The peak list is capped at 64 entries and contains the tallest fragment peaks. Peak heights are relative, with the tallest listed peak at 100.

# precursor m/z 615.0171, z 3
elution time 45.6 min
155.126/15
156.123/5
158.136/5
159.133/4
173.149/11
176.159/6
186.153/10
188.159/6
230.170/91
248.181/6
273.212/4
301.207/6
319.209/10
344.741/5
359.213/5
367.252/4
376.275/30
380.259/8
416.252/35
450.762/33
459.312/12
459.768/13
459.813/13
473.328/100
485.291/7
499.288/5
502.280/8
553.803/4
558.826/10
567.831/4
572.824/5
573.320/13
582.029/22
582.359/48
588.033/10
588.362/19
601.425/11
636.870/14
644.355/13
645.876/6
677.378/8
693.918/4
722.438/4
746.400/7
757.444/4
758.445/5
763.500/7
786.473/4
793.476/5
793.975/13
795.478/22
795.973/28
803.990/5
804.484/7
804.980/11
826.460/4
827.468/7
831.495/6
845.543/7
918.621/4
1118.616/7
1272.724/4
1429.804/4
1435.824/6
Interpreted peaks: 376.275 = y1 +K[TMT6plex] | 459.312 = y4(2+) +PSK[TMT6plex] | 301.207 = b1 +[TMT6plex]-A | 502.280 = b4 +GGS | 573.320 = b5 +A | 644.355 = b6 +A | 757.444 = b7 +L | 826.460 = b8-98 | 273.212 = a1 | 230.170 = cleaved tag | 459.813 = y4(2+) 13C | 758.445 = b7 13C | 827.468 = b8-98 13C
Possible sequences:
* [TMT6plex]-AGGSAALS[Phospho]PSK[TMT6plex]K[TMT6plex] with an M+2 precursor (confidence 75%)
* [TMT6plex]-AGGSAALSPS[Phospho]K[TMT6plex]K[TMT6plex] with an M+2 precursor (confidence 5%)
* something unlisted (confidence 20%)
Protein match: Histone H1.10 (H1-10, Q92522)
Location: 24-35

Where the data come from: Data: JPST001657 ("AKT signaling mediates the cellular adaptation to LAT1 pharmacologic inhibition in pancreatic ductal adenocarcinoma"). In terms of species, the sample is from Homo sapiens. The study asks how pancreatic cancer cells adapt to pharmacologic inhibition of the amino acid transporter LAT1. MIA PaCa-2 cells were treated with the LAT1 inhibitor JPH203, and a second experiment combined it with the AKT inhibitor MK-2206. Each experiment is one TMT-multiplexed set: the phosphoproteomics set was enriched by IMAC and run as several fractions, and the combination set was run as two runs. Proteolytic enzyme: trypsin. Acquisition was done on Q Exactive.